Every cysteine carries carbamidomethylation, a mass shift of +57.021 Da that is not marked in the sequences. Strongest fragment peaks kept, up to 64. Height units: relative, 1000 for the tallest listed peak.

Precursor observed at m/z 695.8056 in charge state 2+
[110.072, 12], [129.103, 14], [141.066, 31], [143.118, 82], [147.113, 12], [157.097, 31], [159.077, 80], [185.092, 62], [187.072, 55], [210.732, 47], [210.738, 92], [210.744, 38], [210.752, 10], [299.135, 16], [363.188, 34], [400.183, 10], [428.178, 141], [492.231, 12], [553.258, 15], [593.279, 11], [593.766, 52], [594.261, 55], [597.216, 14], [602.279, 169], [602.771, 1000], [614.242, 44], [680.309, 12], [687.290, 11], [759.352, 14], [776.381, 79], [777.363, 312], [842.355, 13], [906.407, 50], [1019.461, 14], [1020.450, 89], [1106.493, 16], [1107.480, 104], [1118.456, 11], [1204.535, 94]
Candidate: GEPSNEPSTETN[Deamidated]K
Match confidence: confident
PTMs: deamidation on N12 | Theoretical neutral mass: 1389.5896 Da | Explained intensity: 78% | Neutral mass: 1389.597 Da
What each peak is:
y1-H2O	129.103
y1	147.113
internal PS-CO	157.097
a2	159.077
internal PS	185.092
b2	187.072
internal PSN	299.135
y3	363.188
internal EPSN	428.178
y4	492.231
y5	593.279
y11-H2O^2	593.766
y11-NH3^2	594.261
b6-NH3	597.216
y11^2	602.771
b6	614.242
y6	680.309
parent-NH3^2	687.290
y7-H2O	759.352
y7	777.363
y8	906.407
y9	1020.450
y10	1107.480
y11	1204.535

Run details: Biological source: Homo sapiens. Sample details: strain: U2OS; material: cells; method: Q Exactive HF; fraction: F0. The protease used was trypsin. The data were collected using HCD fragmentation.